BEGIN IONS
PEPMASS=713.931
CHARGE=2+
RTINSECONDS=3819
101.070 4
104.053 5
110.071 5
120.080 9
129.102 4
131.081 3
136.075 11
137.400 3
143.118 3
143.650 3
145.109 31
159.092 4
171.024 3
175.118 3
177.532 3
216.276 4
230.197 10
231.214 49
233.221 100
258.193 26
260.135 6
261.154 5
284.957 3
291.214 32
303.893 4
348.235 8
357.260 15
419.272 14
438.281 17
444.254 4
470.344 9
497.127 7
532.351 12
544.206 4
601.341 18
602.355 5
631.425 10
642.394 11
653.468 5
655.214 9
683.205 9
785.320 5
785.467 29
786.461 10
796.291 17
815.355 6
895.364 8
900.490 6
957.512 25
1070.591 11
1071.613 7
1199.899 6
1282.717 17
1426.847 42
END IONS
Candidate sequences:
1. (itraq4)-LVLGN(deam)ALYFK(itraq4), 0.99
Modified residues: an iTRAQ 4-plex tag on the N-terminus, deamidation on N5 and an iTRAQ 4-plex tag on K10
Chemical formula: C64[13C]6H111N13[15N]2O16
Share of listed intensity explained: 44%
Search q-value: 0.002
Marked peaks: 120.08 -> immonium F, 136.08 -> immonium Y, 145.11 -> intact tag, 230.20 -> a1, 258.19 -> b1, 291.21 -> y1, 357.26 -> b2, 438.28 -> y2, 470.34 -> b3, 601.34 -> y3, 642.39 -> b5, 785.47 -> y5, 900.49 -> y6, 957.51 -> y7, 1070.59 -> y8, 1426.85 -> precursor

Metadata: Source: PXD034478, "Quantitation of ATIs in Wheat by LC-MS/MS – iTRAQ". Species listed for the study: Triticum aestivum and Triticum turgidum subsp. durum. Experimental condition: material: wholemeal flour (grain); extract: total extractable protein (50% 1-propanol, Tris-HCl, DTT), tryptic peptides; itraq mix: control cultivar (114, 116) and ATI-silenced line (115, 117). The digestion used trypsin. Analysis was carried out on Q Exactive HF.